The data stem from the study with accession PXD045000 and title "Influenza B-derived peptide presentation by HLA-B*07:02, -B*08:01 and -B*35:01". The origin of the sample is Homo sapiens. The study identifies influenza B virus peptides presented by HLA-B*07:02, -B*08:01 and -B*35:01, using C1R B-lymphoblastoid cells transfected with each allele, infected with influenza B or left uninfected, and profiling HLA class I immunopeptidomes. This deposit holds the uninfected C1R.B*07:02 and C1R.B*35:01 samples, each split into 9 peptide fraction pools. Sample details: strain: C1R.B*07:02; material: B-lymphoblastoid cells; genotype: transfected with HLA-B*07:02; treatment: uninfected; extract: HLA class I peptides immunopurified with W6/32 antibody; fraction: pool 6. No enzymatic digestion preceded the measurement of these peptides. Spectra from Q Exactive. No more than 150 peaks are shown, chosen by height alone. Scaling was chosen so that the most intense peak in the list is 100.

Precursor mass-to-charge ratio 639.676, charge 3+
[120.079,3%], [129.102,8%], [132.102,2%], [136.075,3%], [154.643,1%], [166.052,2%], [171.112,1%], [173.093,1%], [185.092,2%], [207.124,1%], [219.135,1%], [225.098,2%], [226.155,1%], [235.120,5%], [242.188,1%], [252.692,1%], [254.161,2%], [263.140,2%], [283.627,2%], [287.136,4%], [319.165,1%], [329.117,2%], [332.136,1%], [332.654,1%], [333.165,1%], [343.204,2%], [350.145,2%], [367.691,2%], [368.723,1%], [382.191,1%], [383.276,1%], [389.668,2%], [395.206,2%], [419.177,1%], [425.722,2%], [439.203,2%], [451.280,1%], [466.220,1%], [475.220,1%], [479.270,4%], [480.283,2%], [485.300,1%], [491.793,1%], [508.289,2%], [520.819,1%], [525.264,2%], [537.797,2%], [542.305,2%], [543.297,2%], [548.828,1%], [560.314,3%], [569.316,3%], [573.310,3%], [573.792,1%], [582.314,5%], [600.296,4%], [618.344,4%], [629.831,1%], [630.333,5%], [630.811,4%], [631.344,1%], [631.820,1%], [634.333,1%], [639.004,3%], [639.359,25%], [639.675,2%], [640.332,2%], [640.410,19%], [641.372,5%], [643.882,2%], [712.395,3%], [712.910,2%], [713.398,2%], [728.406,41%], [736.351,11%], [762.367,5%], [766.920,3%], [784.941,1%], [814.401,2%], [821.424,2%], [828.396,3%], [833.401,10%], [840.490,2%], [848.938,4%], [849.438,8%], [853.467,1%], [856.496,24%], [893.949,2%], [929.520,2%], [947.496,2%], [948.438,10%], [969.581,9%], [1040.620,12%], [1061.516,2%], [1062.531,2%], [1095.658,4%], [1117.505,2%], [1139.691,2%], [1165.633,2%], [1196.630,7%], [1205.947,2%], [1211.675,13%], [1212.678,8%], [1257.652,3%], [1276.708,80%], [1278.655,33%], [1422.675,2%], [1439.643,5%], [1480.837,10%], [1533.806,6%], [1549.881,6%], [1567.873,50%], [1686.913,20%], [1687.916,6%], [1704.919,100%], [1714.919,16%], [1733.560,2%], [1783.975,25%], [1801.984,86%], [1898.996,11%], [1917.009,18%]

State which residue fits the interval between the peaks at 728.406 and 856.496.
The residue mass of lysine (K) is 128.095, which matches the gap of 128.090.

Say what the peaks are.
y_3 +PNG 287.136, y_5 +RV 542.305, y_6 +V 641.372, y_7 +S 728.406, y_8 +K 856.496, y_9 +L 969.581, y_9²⁺ 485.300, y_10 +A 1040.620, y_10²⁺ 520.819, y_11 +V 1139.691, y_12²⁺ +F 643.882, y_14 +GH 1480.837, y_15 +S 1567.873, y_16 +H 1704.919, y_17 +P 1801.984, b_3 +DPH 350.145, b_7²⁺ 389.668, b_8²⁺ +V 439.203, b_9 +A 948.438, b_10 +L 1061.516, y_5-NH3²⁺ 263.140, y_15-H2O 1549.881, y_16-H2O 1686.913, y_17-H2O 1783.975, b_3-H2O 332.136, b_12-H2O²⁺ 629.831, a_2 185.092, p³⁺ 639.675, p 1917.009, VA internal 171.112, PH-CO internal 207.124, HS internal 225.098, PH internal 235.120, LK internal 242.188, HSGH internal 419.177, F immonium 120.079, y_16-H2O M+1 1687.916

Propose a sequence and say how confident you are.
{"DPHSGHFVALKSVRVPNG": 0.99}

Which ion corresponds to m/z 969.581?
mz=969.581; ion=y_9; description=the last 9 residues (LKSVRVPNG), charge 1+

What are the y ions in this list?
y3, y5, y6, y7, y8, y9, y10, y11, y12, y14, y15, y16 and y17.